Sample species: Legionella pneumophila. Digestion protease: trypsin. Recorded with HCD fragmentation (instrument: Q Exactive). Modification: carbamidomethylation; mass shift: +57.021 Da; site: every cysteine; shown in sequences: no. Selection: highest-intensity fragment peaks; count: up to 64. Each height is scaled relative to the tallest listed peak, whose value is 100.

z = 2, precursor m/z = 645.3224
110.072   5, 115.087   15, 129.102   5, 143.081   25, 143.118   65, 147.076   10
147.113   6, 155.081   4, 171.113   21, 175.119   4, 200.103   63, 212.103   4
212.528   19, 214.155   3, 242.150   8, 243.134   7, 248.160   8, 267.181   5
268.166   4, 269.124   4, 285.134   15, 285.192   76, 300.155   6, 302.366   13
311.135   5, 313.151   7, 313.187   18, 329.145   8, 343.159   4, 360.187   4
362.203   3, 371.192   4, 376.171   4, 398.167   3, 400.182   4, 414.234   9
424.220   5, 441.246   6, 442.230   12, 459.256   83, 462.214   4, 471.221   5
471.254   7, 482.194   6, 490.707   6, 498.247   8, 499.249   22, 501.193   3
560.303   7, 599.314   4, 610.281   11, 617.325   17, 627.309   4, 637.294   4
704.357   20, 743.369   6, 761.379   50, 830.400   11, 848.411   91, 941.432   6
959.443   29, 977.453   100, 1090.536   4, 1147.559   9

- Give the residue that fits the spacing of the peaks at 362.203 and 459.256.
  The spacing of 97.053 matches proline (P), whose residue mass is 97.053.

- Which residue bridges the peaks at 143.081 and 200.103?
  The interval measures 57.022 and matches glycine (G), residue mass 57.021.

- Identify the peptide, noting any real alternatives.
  AAGIQ[Deamidated]SGSGTPNTK [near certain, 99%]

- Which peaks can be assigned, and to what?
  115.087 [a2] | 129.102 [y1-H2O] | 143.081 [b2] | 143.118 [int GI-CO] | 147.113 [y1] | 171.113 [int GI] | 200.103 [b3] | 212.103 [int PN] | 242.150 [int AGI] | 243.134 [int IQ[Deamidated]] | 248.160 [y2] | 285.192 [a4] | 300.155 [int GIQ[Deamidated]] | 313.151 [int TPN] | 313.187 [b4] | 343.159 [int SGTP] | 362.203 [y3] | 371.192 [int AGIQ[Deamidated]] | 414.234 [a5] | 424.220 [b5-H2O] | 441.246 [y4-H2O] | 442.230 [b5] | 459.256 [y4] | 560.303 [y5] | 599.314 [y6-H2O] | 617.325 [y6] | 704.357 [y7] | 743.369 [y8-H2O] | 761.379 [y8] | 830.400 [y9-H2O] | 848.411 [y9] | 959.443 [y10-H2O] | 977.453 [y10] | 1090.536 [y11] | 1147.559 [y12]

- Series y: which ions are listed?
  y1, y2, y3, y4, y5, y6, y7, y8, y9, y10, y11 and y12.